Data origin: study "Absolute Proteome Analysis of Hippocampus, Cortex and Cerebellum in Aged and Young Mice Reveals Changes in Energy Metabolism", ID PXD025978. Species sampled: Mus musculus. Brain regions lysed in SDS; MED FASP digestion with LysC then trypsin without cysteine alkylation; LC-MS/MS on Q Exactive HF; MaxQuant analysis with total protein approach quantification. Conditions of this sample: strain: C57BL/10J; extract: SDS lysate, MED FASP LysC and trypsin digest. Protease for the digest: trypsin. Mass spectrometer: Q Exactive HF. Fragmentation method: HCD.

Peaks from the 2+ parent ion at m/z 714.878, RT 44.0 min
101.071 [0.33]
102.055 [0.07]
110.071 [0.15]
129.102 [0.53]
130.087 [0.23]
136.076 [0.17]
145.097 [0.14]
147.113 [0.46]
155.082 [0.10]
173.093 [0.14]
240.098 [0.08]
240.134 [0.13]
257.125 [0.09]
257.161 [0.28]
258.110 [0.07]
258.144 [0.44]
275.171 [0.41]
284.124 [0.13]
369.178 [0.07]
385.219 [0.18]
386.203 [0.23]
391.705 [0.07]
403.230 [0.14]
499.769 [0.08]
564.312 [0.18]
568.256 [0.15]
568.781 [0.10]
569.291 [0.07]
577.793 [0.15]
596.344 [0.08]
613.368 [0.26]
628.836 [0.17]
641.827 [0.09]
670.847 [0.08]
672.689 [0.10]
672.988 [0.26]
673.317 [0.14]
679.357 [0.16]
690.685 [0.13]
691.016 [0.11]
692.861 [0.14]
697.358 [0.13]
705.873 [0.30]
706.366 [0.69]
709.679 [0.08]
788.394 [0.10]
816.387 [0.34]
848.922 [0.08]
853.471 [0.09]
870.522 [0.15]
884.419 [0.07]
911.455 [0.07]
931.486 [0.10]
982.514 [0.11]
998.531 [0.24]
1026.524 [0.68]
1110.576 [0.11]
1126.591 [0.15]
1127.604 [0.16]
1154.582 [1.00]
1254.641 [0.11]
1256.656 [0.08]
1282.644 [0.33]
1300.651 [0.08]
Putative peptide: ATEQERTPLQQK (99%)
Modified residues: none
Elemental formula: C59H101N19O22
Cleavages seen: 8 of 11
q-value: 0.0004
Taxon: Mus musculus
Observed mass: 1427.741 Da
Cleavage: one end was not made by the enzyme
Order not fixed by the main ion series: Q4-E5, R6-T7, P8-L9
Ion assignments: y1 = 147.113; y2 = 275.171; y3 = 403.230; y5 = 613.368; y7 = 870.522; y9 = 1127.604; y9 2+ = 564.312; y10 = 1256.656; y10 2+ = 628.836; y11 2+ = 679.357; b2 = 173.093; b7 = 816.387; b9 = 1026.524; b10 = 1154.582; b10 2+ = 577.793; b11 = 1282.644; b11 2+ = 641.827; y1-H2O = 129.102; y1-NH3 = 130.087; y2-H2O = 257.161; y2-NH3 = 258.144; y3-H2O = 385.219; y3-NH3 = 386.203; y5-NH3 = 596.344; y11-NH3 2+ = 670.847; b2-H2O = 155.082; b3-H2O = 284.124; b10-H2O 2+ = 568.781; a2 = 145.097; a7 = 788.394; a9 = 998.531; a10 = 1126.591; a11 = 1254.641; p-H2O 2+ = 705.873; p-NH3 2+ = 706.366; EQ-H2O internal = 240.098; QQ internal = 257.125; EQ internal = 258.110; immonium Q = 101.071; immonium E = 102.055